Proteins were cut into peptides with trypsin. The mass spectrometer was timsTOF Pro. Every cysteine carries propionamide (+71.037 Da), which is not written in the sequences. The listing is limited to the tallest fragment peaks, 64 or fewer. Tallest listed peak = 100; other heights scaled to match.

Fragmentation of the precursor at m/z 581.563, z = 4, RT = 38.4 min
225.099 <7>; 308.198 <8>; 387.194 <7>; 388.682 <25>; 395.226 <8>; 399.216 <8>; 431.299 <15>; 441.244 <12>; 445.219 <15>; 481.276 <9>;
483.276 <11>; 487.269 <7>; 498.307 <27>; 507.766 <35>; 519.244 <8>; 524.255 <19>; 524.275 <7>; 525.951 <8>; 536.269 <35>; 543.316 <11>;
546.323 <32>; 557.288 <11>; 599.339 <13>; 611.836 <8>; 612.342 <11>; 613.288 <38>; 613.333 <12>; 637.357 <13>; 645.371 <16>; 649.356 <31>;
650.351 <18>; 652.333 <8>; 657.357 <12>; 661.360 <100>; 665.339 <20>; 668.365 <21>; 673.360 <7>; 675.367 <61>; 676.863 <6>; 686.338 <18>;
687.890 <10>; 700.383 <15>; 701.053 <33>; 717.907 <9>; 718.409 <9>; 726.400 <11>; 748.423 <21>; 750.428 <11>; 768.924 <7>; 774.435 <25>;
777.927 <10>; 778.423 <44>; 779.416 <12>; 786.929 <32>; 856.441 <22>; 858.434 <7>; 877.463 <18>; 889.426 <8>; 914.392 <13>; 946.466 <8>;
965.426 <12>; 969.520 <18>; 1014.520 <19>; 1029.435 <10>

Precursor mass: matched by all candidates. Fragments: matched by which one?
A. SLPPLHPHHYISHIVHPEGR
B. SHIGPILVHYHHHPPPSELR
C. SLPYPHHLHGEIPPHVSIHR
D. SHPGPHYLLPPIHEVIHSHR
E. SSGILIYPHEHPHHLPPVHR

D: SHPGPHYLLPPIHEVIHSHR. Tally of matched b and y ions: 2 for A, 2 for B, 1 for C, 17 for D and 0 for E.

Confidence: 99%
Peak labels: 399.216: y3 +SHR; 536.269: y4 +H; 649.356: y5 +I; 748.423: y6 +V; 877.463: y7 +E; 1014.520: y8 +H; 507.766: y8^2; 661.360: y11^2 +PPI; 441.244: y11^3; 717.907: y12^2 +L; 774.435: y13^2 +L; 700.383: y18^3; 225.099: b2 +SH; 613.288: b6; 388.682: b7^2 +Y; 889.426: b8 +L; 445.219: b8^2; 519.244: y4-NH3; 779.416: b14-H2O^2; 308.198: int LPP; 665.339: int PGPHYL; 718.409: y12^2 M+1